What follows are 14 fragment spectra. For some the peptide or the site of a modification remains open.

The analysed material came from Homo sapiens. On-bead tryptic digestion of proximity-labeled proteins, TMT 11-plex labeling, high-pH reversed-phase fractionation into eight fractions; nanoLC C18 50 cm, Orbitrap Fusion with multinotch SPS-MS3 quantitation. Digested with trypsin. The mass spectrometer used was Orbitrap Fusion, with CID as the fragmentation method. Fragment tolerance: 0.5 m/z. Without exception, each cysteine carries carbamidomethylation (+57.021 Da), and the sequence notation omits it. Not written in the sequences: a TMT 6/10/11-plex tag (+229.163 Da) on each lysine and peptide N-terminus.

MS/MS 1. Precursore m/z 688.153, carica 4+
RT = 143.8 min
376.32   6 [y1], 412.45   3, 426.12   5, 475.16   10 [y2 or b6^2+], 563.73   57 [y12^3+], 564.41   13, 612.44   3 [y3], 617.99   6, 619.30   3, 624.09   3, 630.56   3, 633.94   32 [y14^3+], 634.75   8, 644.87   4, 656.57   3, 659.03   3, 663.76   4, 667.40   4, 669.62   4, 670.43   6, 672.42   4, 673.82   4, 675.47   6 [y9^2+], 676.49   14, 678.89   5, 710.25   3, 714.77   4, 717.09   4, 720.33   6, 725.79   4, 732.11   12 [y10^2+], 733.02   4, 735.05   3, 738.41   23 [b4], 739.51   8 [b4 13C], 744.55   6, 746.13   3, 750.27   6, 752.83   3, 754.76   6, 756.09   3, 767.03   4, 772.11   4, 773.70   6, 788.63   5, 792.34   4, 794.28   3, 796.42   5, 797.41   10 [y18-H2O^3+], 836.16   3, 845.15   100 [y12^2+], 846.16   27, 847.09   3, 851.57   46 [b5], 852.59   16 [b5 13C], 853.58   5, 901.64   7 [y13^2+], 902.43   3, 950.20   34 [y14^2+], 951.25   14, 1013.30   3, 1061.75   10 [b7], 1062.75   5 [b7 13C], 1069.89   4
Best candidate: LFTFLPLPEIDHIMQLHVK, probability 99%
Modified residues: only the fixed ones; Theoretical neutral mass: 2748.5806 Da

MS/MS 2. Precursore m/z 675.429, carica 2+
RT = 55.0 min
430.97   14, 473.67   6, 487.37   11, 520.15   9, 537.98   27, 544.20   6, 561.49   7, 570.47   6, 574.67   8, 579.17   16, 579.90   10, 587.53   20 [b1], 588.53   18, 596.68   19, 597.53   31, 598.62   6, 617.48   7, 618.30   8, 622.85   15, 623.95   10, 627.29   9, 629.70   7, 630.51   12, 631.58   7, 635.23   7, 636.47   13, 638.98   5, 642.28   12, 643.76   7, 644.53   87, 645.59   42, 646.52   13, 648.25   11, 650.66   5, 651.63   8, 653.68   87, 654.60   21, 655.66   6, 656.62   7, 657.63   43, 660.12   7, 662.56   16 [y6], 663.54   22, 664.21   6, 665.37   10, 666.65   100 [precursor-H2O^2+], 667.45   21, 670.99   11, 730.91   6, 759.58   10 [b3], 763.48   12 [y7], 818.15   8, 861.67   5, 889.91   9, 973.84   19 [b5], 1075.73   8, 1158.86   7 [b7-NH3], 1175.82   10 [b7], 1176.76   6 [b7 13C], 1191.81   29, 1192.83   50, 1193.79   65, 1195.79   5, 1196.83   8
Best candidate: KTATITTR, probability 99%
Modified residues: only the fixed ones; Theoretical neutral mass: 1348.8444 Da

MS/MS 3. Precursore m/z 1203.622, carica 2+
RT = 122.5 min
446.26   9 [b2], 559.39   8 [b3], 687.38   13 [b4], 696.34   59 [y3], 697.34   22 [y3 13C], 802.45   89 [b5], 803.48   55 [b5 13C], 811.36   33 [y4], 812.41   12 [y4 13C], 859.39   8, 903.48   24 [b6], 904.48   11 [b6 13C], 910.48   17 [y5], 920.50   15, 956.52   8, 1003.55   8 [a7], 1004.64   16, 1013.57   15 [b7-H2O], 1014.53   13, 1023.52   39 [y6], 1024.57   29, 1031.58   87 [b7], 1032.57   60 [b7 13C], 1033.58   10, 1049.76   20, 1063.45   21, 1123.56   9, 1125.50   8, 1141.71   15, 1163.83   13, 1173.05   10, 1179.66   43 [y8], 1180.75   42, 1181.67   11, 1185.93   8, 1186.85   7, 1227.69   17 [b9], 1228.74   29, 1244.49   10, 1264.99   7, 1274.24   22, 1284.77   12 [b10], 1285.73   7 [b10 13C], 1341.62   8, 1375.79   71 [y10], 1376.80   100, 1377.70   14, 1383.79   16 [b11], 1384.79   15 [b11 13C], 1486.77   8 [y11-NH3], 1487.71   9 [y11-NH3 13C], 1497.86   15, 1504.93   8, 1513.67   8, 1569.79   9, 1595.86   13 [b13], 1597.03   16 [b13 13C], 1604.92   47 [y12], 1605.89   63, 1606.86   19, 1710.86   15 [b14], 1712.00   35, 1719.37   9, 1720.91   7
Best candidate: ESLQDTQPVGVLVDCCK, probability 99%
Modified residues: only the fixed ones; Theoretical neutral mass: 2405.2336 Da

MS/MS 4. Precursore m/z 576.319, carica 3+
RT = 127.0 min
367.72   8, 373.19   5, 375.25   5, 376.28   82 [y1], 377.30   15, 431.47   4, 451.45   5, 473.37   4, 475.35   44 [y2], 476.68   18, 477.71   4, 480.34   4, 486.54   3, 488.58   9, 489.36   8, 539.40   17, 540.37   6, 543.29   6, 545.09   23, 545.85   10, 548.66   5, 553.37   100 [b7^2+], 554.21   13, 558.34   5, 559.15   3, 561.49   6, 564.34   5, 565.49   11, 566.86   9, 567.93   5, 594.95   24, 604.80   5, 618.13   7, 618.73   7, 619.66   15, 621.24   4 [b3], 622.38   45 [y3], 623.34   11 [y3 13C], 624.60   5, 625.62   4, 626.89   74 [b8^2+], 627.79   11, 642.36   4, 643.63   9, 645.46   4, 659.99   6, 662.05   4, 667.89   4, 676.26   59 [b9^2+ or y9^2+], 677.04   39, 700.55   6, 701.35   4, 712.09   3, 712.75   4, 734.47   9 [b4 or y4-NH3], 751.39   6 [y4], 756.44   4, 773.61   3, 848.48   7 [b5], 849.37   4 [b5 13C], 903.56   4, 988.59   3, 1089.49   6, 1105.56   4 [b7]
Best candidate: FEDINQEFVK, probability 99%
Modified residues: only the fixed ones; Theoretical neutral mass: 1725.9343 Da

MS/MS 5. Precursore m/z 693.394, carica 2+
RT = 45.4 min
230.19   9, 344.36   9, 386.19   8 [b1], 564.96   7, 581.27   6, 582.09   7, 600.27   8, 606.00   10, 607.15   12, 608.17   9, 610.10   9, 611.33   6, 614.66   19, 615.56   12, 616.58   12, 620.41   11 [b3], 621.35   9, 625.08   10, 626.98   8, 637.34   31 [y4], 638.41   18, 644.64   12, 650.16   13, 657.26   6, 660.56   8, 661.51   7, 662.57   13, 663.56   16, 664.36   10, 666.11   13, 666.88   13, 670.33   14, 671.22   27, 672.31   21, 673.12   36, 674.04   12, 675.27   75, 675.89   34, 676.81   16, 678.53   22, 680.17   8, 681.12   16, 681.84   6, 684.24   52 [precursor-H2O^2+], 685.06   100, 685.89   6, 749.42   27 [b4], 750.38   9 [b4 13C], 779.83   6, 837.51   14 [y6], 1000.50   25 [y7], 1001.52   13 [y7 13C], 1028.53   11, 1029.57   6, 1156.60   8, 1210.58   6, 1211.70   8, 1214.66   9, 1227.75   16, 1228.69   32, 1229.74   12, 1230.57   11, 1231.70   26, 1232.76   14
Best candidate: RYAESSSK, probability 90%
Modified residues: only the fixed ones; Theoretical neutral mass: 1384.7716 Da

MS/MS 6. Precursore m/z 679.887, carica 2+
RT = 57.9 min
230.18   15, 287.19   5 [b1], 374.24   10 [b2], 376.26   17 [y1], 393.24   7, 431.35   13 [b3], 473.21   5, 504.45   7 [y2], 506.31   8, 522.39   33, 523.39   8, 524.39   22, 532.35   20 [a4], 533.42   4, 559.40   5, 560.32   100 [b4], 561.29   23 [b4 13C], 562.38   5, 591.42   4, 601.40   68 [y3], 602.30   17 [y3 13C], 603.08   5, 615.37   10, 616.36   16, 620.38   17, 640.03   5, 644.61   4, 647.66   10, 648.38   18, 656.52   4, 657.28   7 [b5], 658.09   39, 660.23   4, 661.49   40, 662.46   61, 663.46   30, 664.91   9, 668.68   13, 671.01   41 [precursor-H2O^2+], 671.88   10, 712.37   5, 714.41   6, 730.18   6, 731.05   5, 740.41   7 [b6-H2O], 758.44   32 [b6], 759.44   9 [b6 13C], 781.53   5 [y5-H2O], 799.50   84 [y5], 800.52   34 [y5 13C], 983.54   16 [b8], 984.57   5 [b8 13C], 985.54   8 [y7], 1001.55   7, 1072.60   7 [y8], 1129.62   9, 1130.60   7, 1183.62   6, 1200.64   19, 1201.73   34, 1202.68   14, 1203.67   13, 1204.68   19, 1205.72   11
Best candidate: GSGEPTPQK, probability 99%
Modified residues: only the fixed ones; Theoretical neutral mass: 1357.7607 Da

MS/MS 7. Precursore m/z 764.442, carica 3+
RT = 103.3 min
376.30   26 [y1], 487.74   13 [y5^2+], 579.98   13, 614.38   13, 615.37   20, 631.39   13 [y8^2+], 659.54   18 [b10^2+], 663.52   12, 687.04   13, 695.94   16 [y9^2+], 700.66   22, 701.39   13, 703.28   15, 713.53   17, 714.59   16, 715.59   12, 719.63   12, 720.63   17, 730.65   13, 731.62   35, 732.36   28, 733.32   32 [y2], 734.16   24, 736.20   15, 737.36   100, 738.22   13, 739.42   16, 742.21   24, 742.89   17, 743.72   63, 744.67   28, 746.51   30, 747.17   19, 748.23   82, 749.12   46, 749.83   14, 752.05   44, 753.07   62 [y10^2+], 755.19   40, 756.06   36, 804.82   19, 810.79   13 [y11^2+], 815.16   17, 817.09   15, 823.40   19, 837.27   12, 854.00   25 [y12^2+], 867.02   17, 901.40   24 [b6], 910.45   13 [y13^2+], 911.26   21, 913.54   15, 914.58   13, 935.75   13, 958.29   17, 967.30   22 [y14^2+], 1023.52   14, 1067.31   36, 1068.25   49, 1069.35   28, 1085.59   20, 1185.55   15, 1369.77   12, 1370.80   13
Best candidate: ELLSNDESEAAGLKK, probability 99%
Modified residues: only the fixed ones; Theoretical neutral mass: 2290.2989 Da

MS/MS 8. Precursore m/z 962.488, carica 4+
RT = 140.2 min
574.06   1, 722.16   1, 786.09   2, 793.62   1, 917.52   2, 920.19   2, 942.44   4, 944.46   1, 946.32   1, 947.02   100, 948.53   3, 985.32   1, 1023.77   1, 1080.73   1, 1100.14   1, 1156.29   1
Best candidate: AEDYPIDLYYLM(ox)DLSYSMKDDLENVK, probability 35% or AEDYPIDLYYLMDLSYSM(ox)KDDLENVK, probability 25%

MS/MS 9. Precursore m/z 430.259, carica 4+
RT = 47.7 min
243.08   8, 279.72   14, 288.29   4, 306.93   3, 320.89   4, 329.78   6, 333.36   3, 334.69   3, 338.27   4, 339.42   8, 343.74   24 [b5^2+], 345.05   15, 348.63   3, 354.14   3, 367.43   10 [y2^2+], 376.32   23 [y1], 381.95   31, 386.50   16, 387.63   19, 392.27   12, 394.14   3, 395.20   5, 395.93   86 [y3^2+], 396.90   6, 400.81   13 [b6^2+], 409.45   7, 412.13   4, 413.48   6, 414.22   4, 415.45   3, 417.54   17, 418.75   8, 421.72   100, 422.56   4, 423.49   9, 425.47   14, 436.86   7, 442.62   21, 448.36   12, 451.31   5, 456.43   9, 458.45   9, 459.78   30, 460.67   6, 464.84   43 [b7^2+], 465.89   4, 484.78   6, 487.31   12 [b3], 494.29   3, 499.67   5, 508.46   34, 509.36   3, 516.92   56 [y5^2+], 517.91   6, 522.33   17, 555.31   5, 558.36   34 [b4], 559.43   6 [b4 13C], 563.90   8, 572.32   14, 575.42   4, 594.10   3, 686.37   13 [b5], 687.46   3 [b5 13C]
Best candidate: AEGAQNQGKK, probability 99%
Modified residues: only the fixed ones; Theoretical neutral mass: 1717.0091 Da

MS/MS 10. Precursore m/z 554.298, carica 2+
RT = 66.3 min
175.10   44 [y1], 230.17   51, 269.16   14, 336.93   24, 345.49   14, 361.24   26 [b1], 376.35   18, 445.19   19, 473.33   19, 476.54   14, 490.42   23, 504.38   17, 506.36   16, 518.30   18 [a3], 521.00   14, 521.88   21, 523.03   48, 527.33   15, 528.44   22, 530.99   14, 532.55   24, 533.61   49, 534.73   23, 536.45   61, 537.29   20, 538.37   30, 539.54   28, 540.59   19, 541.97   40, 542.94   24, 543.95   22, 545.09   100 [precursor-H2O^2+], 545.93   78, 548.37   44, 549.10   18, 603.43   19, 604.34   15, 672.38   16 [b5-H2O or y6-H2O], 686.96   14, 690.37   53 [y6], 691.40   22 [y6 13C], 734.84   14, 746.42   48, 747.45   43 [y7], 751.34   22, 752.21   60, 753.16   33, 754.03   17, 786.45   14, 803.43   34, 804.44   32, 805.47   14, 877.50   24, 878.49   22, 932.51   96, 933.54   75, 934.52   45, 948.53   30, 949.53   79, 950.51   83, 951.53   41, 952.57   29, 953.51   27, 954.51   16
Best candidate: MGQSGRSR, probability 50% or MGANSLER at M+1, probability 30%

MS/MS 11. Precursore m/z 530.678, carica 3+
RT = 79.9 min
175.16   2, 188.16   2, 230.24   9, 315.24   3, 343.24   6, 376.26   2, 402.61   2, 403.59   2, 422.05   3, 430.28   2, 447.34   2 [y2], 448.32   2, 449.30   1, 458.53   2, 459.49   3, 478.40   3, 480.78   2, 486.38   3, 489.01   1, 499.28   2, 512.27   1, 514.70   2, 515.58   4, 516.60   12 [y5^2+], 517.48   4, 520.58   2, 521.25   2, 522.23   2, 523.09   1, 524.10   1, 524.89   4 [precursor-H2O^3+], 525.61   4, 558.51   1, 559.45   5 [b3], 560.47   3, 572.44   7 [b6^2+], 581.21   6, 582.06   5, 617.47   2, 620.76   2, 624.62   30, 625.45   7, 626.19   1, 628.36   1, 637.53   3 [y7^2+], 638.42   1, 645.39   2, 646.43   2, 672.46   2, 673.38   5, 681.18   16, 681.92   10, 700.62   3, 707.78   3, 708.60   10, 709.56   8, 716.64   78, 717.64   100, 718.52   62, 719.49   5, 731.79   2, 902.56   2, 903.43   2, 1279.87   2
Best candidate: SELVQKAK, probability 55%

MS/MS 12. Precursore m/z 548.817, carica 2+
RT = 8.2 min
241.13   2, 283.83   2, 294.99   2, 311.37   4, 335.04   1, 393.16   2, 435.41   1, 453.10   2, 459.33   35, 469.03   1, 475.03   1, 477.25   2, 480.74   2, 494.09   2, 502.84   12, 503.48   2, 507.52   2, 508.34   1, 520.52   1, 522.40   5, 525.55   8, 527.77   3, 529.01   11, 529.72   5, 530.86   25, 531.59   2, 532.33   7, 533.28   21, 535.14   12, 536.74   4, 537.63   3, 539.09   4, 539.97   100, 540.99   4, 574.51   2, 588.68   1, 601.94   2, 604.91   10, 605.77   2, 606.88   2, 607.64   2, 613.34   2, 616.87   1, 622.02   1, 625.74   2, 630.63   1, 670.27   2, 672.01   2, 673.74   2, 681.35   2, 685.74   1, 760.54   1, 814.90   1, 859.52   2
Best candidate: none found

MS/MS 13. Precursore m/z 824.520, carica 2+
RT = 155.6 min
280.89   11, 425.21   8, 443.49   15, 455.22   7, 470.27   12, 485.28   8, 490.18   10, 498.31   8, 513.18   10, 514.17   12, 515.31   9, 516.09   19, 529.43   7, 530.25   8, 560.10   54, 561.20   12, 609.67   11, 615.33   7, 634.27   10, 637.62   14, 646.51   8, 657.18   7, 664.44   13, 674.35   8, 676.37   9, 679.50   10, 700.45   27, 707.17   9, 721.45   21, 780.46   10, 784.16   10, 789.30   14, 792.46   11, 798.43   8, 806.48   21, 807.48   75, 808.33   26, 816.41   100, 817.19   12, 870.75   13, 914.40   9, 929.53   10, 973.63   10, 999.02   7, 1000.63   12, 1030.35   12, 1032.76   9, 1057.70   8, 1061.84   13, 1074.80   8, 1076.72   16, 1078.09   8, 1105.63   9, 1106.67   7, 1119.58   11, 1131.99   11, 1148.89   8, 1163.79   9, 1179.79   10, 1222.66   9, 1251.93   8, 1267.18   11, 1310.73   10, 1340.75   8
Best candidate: not identified

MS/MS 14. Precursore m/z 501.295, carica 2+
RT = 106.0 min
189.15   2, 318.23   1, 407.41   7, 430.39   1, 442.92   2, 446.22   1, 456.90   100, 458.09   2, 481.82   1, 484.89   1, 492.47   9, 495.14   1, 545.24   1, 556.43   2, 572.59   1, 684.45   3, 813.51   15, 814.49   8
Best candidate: none found